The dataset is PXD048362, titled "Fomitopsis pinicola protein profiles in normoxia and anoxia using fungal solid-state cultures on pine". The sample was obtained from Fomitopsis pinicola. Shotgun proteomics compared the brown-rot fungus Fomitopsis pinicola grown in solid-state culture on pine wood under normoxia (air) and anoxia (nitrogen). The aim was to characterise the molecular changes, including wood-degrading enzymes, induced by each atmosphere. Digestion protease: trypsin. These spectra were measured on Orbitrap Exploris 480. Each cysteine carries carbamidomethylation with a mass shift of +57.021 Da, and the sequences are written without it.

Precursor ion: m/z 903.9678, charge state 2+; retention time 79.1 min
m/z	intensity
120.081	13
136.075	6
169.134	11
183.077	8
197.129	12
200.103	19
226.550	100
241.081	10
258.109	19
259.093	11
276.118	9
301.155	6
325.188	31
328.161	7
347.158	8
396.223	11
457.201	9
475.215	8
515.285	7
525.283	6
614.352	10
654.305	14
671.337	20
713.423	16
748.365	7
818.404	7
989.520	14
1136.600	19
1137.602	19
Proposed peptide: LTGKDVVFEFPVQAQE
Reliability: 0.99
Other contenders: nothing close
Chemical formula: C83H127N19O26; Calculated mass: 1805.9200 Da; Error: +0.6 ppm; Matched intensity: 65%; Bond coverage: 8 of 15; Observed mass: 1805.921 Da; Order not fixed by the main ion series: L1-D5, F8-E9, P11-V12, Q15-E16
Fragment assignments:
120.081	imm(F)
197.129	b2-H2O
200.103	int QA
258.109	y2-H2O
259.093	y2-NH3
276.118	y2
325.188	int PVQ
328.161	int QAQ
347.158	y3
396.223	int PVQA
457.201	y4-H2O
475.215	y4
515.285	b5
614.352	b6
654.305	y6-NH3
671.337	y6
713.423	b7
818.404	y7
989.520	b9
1136.600	b10
1137.602	b10 isotope